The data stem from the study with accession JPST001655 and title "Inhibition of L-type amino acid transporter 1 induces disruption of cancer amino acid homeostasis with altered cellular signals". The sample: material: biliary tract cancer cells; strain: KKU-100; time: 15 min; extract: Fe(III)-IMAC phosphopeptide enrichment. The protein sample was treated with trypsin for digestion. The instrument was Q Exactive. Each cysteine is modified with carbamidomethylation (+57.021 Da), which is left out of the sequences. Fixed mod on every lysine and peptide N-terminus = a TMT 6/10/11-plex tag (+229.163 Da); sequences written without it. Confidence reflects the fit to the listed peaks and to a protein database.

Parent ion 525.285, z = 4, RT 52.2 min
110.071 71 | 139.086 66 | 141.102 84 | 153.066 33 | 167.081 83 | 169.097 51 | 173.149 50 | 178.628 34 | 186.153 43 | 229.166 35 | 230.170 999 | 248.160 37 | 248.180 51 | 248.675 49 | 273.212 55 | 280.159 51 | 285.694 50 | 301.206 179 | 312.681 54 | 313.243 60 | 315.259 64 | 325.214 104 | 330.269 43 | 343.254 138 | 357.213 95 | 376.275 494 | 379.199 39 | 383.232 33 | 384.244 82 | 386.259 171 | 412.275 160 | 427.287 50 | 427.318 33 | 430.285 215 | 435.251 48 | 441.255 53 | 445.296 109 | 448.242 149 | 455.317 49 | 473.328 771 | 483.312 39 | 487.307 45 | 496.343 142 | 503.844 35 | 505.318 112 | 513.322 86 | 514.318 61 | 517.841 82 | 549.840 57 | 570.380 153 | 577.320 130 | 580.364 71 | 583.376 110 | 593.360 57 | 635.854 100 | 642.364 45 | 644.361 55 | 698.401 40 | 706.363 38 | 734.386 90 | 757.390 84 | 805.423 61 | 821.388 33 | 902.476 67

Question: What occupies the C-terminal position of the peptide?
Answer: K, that is, lysine.

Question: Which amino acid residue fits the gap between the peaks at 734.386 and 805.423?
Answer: The residue mass of alanine (A) is 71.037, which matches the gap of 71.037.

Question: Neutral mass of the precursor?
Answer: The m/z less the proton mass (1.00728), all multiplied by 4, is 2097.111 Da.

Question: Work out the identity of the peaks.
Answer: 376.28 (y(1) +K); 505.32 (y(2) +E); 734.39 (y(5) +GGD); 805.42 (y(6) +A); 902.48 (y(7) +P); 301.21 (b(1) +A); 448.24 (b(2) +M[+15.9949]); 487.31 (y(2)-H2O); 384.24 (b(2)-CH4SO); 644.36 (b(4)-H3PO4); 821.39 (b(5)-H2O); 549.84 (b(6)-H3PO4++); 273.21 (a(1)); 583.38 (int(KPAG)); 230.17 (intact tag)

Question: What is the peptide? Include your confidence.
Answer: {"AM[+15.9949]LT[+79.9663]PKPAGGDEK": "secure"}

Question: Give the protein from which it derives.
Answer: Proliferation marker protein Ki-67 (MKI67, P46013), residues 1173 to 1185.

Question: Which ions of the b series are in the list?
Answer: b1 and b2.